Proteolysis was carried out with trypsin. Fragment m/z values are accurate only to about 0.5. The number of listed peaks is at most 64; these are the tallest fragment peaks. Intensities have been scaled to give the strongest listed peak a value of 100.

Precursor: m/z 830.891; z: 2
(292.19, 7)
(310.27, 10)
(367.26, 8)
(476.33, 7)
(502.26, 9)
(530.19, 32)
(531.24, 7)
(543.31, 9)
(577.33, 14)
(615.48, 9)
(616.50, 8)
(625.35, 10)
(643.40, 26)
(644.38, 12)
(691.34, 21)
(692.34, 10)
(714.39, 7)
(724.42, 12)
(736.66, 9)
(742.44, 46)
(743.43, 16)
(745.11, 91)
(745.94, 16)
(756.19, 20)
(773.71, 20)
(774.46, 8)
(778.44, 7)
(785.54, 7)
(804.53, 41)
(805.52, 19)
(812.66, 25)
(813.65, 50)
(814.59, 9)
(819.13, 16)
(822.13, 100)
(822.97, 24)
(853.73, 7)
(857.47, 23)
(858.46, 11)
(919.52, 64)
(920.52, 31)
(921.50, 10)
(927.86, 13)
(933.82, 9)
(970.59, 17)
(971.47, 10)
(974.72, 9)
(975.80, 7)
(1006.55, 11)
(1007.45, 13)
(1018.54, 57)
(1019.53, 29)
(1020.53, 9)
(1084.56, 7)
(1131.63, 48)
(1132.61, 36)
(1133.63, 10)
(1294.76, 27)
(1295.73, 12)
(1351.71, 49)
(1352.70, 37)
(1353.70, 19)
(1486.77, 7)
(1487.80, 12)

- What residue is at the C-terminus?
  Arginine (R).

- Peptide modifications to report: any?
  No, there is none to report.

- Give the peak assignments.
  - b3-H2O, 292.19
- b3, 310.27
- b4, 367.26
- y3, 476.33
- a5, 502.26
- b5, 530.19
- b5 iso1, 531.24
- y4, 577.33
- b6-H2O, 625.35
- b6, 643.40
- b6 iso1, 644.38
- y5, 691.34
- y5 iso1, 692.34
- a7, 714.39
- b7-H2O, 724.42
- b7, 742.44
- b7 iso1, 743.43
- y12²⁺, 745.11
- y13²⁺, 773.71
- y6, 804.53
- y6 iso1, 805.52
- p-H2O²⁺, 822.13
- b8, 857.47
- b8 iso1, 858.46
- y7, 919.52
- y7 iso1, 920.52
- b9, 970.59
- b9 iso1, 971.47
- y8, 1018.54
- y8 iso1, 1019.53
- b10, 1084.56
- y9, 1131.63
- y9 iso1, 1132.61
- y10, 1294.76
- y10 iso1, 1295.73
- y11, 1351.71
- y11 iso1, 1352.70
- b13, 1486.77

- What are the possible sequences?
  DGHGYLVDLNTWDR 0.99

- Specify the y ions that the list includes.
  y3, y4, y5, y6, y7, y8, y9, y10, y11, y12 and y13.

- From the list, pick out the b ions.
  b3, b4, b5, b6, b7, b8, b9, b10 and b13.

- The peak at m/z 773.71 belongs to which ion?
  The peak at m/z 773.71 is y13²⁺: the last 13 residues (GHGYLVDLNTWDR), charge 2+.